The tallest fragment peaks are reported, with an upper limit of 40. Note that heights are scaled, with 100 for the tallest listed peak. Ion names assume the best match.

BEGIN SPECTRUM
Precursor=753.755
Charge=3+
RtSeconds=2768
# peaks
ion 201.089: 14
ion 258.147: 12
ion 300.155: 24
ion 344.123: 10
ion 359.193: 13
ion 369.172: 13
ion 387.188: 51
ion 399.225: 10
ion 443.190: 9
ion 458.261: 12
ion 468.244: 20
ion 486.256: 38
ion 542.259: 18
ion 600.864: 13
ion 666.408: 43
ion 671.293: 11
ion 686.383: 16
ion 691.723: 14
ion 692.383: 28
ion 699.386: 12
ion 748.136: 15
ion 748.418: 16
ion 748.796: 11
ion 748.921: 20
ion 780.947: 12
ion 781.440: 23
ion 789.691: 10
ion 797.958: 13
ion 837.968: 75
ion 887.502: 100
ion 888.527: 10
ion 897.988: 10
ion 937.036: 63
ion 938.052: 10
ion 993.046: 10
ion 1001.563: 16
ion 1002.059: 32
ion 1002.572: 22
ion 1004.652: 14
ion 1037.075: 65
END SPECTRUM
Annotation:
y9	1004.652
y12(2+) +PMV	666.408
y14(2+) +ND	780.947
y15(2+) +N	837.968
y16(2+) +V	887.502
y17(2+) +V	937.036
y18(2+) +E	1001.563
y19(2+) +A	1037.075
y19(3+)	691.723
b3 +SVA	258.147
b4 +E	387.188
b5 +V	486.256
y18-NH3(2+)	993.046
b5-H2O	468.244
a4	359.193
a5	458.261
internal AE	201.089
internal VAE	300.155
internal NND	344.123
internal VAEV	399.225
internal VNND	443.190
y18(2+) isotope	1002.059
Putative IDs:
  SVAEVVNNDPMVGSKLKVIFL, probability 0.90
Bonds covered: 8 of 20
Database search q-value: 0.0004
Protein's organism: Mus musculus
Measured neutral mass: 2258.243 Da
Residues whose order the peaks leave open: S1-V2, N8-D9, P10-V12, G13-L21

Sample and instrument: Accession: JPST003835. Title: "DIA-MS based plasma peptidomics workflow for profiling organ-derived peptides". Species sampled: Mus musculus. Recorded for this sample: material: liver; extract: endogenous peptide extract. The samples were not digested with a protease. The peptides were measured on timsTOF HT.